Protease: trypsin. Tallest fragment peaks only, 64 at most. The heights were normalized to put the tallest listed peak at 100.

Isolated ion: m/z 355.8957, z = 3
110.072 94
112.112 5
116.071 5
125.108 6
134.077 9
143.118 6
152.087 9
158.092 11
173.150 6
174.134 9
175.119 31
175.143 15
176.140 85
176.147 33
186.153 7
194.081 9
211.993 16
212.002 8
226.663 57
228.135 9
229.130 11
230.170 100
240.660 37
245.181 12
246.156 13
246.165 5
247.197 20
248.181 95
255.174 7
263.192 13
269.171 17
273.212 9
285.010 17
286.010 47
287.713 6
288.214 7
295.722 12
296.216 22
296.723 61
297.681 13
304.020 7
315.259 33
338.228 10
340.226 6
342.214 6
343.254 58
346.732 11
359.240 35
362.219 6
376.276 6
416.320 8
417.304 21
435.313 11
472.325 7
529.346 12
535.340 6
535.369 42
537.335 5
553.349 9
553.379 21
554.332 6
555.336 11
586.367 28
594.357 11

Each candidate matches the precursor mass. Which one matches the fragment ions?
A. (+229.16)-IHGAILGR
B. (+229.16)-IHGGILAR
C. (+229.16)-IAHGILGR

(B)
Matched b and y ions per candidate: 8 for A, 13 for B and 3 for C.

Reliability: very high, 99%
Assignments: imm H at 110.07; y1-17 at 158.09; y1 at 175.12; GGI internal at 228.14; y2-17 at 229.13; whole tag at 230.17; b2(2+) at 240.66; y2 at 246.16; b3(2+) at 269.17; b4(2+) at 297.68; a1 at 315.26; y3-17 at 342.21; b1 at 343.25; y3 at 359.24; y7(2+) at 362.22; y4 at 472.33; y5 at 529.35; b3 at 537.34; y6 at 586.37; b4 at 594.36